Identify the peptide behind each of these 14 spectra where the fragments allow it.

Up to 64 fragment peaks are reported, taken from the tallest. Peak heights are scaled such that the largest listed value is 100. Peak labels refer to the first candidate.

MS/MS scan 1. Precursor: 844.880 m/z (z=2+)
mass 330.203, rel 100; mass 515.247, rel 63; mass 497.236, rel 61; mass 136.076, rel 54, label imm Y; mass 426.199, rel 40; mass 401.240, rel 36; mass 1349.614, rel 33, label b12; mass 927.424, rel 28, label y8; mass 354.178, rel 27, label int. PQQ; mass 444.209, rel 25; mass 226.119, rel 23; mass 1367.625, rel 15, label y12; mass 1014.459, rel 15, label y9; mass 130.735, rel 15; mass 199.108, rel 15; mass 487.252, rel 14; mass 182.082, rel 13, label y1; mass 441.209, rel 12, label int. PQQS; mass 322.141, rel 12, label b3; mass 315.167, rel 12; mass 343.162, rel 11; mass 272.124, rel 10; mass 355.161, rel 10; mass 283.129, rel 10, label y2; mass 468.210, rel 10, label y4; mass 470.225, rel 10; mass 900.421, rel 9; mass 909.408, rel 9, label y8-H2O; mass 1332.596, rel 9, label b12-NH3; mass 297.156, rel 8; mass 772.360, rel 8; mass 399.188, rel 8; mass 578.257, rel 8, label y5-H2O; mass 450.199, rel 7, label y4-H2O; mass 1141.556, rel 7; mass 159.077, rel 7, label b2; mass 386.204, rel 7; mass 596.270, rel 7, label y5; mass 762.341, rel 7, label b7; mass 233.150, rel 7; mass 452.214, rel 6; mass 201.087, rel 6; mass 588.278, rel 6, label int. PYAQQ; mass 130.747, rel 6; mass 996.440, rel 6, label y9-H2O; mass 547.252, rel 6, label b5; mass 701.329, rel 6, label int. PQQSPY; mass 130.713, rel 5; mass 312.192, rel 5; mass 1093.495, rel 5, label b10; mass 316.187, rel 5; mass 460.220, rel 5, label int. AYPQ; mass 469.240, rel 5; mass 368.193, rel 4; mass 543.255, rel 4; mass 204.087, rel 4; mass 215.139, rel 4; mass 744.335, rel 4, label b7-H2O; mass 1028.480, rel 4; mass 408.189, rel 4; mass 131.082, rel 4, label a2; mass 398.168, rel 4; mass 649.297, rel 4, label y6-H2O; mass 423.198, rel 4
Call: SAYPQQSPYAQQGTY
Certainty: near certain, 99%

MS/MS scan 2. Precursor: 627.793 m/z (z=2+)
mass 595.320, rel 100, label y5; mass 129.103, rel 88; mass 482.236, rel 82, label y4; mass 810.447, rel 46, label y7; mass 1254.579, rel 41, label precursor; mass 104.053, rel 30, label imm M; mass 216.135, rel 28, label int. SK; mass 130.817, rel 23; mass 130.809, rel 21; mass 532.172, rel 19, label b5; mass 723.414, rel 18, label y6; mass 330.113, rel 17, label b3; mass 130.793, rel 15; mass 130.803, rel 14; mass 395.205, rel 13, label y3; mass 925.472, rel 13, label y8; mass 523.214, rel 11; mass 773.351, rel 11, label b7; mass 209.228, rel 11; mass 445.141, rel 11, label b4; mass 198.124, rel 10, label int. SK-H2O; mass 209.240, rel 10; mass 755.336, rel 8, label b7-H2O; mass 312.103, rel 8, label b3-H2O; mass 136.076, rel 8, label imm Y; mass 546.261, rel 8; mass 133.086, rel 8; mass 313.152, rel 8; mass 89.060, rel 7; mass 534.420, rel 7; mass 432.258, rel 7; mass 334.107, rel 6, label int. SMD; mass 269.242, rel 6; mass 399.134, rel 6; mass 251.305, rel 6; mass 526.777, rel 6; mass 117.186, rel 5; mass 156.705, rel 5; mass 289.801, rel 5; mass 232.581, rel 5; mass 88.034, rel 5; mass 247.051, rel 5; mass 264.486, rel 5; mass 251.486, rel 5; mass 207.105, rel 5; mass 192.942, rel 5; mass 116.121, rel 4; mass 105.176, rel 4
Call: [Gln->pyro-Glu]-QSMDSKLSGRY
Certainty: near certain, 99%

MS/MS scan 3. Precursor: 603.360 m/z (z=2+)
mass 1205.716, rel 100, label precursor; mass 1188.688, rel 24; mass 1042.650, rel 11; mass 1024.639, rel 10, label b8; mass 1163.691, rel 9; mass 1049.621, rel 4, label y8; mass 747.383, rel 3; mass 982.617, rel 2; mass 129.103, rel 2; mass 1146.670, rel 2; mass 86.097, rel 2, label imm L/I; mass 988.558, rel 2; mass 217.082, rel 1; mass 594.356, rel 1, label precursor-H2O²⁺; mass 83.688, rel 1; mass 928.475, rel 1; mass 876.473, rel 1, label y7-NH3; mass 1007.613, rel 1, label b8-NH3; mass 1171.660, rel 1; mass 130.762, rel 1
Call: RRLSELLRY
Certainty: very likely, 90%

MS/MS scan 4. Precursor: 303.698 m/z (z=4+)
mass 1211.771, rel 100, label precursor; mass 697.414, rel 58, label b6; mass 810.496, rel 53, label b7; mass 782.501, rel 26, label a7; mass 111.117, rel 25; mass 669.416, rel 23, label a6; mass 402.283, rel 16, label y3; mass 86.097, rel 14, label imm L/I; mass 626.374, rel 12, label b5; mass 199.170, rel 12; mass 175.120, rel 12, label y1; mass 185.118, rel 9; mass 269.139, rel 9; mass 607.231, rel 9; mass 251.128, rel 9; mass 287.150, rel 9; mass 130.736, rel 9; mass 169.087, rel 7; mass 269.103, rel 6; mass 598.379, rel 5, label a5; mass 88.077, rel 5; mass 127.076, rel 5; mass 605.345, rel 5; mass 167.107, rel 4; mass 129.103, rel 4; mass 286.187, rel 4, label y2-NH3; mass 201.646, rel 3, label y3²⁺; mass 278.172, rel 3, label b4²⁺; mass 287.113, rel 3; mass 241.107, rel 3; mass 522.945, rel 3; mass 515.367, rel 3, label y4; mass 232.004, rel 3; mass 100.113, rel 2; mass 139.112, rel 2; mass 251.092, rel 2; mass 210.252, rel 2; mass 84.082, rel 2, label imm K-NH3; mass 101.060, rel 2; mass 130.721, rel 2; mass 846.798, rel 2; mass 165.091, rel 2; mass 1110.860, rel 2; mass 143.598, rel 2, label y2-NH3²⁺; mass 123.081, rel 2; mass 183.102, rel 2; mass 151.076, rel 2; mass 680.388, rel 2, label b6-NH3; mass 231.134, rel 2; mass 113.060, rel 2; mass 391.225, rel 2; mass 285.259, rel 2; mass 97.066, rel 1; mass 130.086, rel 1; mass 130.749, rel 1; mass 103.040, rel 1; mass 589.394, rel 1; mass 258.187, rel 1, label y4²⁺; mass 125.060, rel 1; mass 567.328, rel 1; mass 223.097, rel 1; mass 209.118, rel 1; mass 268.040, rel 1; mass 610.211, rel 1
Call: RRLEAALVKR
Certainty: near certain, 99%

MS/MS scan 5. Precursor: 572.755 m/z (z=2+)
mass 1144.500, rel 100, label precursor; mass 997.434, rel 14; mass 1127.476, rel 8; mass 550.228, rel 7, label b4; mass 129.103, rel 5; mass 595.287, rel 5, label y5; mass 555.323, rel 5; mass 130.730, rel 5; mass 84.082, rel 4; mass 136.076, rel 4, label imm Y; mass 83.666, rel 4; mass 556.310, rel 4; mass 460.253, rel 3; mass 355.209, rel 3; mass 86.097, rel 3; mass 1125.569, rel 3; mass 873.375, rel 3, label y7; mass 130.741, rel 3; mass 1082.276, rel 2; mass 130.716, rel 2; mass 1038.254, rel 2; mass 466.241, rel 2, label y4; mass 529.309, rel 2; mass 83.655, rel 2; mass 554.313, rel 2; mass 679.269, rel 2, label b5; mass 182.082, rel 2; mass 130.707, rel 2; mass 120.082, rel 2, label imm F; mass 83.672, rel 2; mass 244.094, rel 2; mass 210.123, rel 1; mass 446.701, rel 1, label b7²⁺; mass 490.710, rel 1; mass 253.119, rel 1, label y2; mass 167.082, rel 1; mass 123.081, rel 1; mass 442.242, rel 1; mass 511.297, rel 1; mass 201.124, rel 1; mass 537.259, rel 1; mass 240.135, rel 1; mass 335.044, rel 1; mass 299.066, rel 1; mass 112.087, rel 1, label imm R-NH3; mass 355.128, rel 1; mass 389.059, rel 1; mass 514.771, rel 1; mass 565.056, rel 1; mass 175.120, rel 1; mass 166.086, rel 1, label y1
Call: RDYDEGRSF
Certainty: very likely, 90%

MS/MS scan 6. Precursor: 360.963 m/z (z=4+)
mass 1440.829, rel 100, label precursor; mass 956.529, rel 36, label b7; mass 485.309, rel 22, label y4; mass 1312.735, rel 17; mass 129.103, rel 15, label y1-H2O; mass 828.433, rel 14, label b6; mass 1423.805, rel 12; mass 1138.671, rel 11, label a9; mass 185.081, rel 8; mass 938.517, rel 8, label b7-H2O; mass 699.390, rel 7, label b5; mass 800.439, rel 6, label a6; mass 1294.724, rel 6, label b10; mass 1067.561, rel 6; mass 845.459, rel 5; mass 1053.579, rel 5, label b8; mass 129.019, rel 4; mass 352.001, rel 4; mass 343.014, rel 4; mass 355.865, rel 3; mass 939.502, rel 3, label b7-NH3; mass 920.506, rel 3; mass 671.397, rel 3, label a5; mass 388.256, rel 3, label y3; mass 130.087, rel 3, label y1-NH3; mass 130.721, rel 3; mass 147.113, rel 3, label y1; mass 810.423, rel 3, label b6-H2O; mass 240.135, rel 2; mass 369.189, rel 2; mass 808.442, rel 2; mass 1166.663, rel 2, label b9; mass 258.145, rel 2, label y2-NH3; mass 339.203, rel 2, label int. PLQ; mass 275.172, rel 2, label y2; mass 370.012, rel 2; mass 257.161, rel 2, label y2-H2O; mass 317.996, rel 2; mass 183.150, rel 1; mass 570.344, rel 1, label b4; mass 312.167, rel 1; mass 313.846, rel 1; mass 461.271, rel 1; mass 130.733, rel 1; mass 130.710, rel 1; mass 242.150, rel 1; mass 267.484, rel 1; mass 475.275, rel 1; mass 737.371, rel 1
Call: RRKEEEKPLQK
Certainty: near certain, 99%

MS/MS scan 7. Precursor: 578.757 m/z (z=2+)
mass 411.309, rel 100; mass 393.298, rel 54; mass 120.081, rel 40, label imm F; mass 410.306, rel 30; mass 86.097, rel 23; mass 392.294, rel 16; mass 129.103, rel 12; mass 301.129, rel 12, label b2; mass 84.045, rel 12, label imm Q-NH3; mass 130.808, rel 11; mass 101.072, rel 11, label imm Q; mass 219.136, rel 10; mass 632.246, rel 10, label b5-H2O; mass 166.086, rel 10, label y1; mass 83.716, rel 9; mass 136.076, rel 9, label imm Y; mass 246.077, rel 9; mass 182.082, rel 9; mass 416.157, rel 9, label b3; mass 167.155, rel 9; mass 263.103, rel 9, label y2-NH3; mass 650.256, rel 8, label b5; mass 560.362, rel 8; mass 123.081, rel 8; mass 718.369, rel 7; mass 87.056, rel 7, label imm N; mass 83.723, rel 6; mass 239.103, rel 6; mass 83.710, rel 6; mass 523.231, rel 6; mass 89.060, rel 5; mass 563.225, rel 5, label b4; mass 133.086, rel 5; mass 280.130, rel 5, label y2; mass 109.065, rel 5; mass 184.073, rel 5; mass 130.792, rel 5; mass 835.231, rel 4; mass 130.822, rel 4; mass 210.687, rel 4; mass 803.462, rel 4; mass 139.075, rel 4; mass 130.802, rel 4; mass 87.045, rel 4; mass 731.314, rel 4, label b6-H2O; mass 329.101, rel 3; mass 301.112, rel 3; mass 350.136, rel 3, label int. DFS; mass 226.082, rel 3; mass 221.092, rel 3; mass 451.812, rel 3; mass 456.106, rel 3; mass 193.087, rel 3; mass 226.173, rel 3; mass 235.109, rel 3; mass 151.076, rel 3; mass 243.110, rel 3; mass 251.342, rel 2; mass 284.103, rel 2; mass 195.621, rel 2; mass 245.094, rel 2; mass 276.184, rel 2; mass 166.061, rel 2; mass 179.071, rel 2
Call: YHDFSVQNF
Certainty: near certain, 99%

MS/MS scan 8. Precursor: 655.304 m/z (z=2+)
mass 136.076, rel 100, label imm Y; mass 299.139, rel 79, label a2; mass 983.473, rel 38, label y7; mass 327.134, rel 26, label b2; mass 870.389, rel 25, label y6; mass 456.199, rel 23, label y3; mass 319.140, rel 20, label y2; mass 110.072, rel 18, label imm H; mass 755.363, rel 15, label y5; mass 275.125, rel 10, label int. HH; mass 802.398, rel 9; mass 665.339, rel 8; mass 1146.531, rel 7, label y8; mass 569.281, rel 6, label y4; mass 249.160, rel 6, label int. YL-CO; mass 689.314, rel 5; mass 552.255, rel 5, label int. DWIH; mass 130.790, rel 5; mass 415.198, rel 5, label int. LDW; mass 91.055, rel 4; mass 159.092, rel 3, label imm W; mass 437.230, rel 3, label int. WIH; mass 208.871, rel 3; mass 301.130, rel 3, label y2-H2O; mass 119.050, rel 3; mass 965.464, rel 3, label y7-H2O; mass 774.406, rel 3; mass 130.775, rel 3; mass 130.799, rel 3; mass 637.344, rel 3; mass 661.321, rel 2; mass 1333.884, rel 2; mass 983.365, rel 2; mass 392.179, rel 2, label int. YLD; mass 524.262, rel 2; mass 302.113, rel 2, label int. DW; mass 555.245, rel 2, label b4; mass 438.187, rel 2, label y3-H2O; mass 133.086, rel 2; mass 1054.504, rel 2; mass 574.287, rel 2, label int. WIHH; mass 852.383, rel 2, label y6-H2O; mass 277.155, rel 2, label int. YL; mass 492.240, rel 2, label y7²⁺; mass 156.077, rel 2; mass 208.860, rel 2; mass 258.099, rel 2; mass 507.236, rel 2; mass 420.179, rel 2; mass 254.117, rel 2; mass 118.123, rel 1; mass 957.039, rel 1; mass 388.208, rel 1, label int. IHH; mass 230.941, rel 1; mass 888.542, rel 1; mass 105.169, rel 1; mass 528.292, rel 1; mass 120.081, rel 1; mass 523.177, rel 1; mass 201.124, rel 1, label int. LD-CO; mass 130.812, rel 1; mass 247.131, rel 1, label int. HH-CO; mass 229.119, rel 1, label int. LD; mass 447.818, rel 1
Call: YYLDWIHHY
Certainty: near certain, 99%

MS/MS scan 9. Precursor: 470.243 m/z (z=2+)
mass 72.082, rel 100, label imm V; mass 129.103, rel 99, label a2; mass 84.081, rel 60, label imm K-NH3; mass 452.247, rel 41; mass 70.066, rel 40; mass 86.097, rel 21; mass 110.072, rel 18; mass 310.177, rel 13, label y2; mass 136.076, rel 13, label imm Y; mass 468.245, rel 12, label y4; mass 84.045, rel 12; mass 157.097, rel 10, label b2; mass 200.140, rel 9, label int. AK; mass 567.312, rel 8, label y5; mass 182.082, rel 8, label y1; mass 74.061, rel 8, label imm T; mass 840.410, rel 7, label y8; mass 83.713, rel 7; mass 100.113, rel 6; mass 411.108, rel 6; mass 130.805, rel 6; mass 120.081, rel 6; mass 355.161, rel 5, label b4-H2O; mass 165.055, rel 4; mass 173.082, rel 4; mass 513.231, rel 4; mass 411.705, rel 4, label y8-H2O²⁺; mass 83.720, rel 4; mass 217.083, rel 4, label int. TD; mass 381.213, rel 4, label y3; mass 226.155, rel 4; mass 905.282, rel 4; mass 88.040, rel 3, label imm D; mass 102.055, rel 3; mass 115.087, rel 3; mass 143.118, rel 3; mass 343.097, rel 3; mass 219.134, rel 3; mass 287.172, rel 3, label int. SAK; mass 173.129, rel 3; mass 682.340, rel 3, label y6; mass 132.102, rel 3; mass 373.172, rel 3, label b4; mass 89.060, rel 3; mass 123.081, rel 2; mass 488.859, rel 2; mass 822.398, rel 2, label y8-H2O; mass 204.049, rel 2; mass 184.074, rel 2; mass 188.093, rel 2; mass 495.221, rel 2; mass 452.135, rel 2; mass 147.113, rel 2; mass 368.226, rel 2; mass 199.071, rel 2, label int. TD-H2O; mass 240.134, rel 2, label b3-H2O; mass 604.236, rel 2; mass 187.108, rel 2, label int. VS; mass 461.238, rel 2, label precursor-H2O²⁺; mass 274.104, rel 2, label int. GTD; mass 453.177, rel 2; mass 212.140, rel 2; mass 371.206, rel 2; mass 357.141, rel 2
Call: VGTDVSAKY
Certainty: near certain, 99%

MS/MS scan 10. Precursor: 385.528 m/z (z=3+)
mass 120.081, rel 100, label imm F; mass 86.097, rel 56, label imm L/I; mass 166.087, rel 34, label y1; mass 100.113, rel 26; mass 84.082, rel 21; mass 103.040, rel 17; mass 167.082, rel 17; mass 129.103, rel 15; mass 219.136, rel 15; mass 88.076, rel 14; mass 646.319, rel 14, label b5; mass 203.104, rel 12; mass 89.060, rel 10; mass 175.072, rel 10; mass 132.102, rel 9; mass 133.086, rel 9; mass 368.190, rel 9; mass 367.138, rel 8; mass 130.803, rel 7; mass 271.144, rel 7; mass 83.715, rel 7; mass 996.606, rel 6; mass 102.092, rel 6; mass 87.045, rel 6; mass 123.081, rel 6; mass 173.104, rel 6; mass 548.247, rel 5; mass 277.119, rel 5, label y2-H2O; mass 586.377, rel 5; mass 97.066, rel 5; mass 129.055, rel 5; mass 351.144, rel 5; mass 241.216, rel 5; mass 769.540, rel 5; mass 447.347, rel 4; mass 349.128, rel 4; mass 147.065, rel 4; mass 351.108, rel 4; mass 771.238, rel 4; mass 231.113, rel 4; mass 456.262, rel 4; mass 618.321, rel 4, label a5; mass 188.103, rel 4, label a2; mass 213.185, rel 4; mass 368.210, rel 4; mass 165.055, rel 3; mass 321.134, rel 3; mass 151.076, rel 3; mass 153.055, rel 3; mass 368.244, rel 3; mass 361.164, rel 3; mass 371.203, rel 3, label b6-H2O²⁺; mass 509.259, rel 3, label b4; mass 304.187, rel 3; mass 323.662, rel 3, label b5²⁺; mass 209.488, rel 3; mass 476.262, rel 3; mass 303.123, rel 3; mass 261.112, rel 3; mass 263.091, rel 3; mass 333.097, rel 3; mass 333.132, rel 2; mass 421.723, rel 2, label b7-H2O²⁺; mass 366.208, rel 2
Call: NTHRHLTEF
Certainty: likely, 75%

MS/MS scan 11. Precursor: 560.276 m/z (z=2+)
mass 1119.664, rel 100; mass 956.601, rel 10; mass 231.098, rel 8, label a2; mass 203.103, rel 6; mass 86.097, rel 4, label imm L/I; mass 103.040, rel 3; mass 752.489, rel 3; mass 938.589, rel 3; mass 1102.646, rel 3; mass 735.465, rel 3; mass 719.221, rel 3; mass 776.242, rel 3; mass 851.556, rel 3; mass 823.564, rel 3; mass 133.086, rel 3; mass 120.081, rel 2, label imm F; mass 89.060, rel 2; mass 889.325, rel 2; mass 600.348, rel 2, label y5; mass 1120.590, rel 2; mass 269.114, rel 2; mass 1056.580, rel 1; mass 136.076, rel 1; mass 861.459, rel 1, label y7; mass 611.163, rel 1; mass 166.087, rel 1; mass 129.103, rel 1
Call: EENFSRPQI
Certainty: very likely, 90%

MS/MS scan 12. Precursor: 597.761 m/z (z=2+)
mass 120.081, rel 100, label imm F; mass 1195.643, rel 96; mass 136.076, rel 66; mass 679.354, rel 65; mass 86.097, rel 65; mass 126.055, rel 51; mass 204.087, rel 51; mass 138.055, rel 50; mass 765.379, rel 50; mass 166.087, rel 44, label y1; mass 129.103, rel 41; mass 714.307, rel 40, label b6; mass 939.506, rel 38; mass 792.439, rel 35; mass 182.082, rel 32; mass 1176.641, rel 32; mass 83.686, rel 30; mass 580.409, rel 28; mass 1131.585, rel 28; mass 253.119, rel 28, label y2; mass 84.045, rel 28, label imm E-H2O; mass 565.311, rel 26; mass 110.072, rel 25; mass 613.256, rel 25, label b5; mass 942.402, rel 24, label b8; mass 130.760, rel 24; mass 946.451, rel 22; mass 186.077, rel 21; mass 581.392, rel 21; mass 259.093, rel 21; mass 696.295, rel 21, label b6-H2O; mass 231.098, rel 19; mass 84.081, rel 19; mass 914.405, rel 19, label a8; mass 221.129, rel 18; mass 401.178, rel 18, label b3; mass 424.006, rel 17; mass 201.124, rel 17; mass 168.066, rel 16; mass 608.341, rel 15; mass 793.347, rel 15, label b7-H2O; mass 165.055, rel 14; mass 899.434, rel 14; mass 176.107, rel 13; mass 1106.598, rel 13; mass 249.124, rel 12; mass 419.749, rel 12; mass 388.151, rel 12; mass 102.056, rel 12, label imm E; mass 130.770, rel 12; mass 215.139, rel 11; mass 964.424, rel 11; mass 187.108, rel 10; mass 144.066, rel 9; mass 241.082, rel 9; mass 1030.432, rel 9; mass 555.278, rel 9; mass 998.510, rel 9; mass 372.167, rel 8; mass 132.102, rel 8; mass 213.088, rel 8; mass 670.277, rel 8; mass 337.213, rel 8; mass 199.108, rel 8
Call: REDPDTPMSF
Certainty: near certain, 99%

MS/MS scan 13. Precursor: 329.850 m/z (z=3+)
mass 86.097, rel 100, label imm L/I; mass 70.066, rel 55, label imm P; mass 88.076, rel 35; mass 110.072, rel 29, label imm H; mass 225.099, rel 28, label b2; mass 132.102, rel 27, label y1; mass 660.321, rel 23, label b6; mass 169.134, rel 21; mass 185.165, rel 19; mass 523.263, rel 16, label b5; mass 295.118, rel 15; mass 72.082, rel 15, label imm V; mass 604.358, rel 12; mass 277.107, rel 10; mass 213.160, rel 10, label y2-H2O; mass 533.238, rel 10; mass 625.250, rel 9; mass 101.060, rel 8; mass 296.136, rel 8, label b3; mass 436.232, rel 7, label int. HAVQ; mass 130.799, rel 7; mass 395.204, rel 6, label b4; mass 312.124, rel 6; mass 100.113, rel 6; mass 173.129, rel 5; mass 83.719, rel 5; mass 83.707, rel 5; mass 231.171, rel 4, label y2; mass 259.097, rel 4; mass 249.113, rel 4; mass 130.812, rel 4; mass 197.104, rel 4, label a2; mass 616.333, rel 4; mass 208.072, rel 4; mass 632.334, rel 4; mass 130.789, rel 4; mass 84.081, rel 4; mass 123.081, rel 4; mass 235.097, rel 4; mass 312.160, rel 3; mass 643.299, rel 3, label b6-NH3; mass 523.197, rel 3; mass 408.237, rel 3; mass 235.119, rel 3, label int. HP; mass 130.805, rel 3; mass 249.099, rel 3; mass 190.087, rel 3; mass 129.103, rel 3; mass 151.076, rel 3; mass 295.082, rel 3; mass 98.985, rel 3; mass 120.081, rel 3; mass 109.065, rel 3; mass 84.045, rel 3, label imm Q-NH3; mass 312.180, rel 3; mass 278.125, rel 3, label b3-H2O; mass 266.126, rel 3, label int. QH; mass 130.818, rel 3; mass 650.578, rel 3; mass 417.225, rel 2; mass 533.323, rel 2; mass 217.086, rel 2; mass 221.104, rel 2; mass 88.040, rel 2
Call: SHAVQHPVL
Certainty: near certain, 99%

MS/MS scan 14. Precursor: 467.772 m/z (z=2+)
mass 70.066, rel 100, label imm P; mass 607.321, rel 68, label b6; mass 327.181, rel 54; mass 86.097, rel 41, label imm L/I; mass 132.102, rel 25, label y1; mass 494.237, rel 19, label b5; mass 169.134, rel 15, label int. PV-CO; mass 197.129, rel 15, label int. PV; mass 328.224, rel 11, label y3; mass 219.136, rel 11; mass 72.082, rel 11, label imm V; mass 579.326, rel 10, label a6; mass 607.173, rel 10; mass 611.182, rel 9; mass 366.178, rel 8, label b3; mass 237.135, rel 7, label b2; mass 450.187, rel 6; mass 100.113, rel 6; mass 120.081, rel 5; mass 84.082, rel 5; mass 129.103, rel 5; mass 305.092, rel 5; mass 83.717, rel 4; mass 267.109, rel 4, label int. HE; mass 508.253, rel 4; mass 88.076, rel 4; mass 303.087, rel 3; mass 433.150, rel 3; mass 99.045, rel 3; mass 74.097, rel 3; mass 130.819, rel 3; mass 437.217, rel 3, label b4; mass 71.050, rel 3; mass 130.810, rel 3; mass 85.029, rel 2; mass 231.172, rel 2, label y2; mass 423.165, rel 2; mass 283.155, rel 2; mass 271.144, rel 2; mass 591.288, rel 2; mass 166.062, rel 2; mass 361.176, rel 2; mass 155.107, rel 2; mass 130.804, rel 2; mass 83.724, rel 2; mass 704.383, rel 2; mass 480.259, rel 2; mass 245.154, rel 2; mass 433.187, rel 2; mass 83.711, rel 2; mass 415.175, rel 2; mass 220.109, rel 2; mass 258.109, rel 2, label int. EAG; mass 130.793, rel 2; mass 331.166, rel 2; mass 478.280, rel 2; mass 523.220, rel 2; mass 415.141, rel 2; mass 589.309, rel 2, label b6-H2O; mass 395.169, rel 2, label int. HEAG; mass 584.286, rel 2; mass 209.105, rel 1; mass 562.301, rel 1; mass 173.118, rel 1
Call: VHEAGIPVL
Certainty: near certain, 99%

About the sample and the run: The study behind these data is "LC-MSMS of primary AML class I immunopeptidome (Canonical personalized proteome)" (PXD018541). Material from Homo sapiens was analysed. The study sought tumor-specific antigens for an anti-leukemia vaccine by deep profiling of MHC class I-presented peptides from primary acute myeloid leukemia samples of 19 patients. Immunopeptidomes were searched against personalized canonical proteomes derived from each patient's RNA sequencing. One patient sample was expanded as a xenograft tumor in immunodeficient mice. Enzyme field: none; sample not digested. Acquisition was done on Q Exactive HF.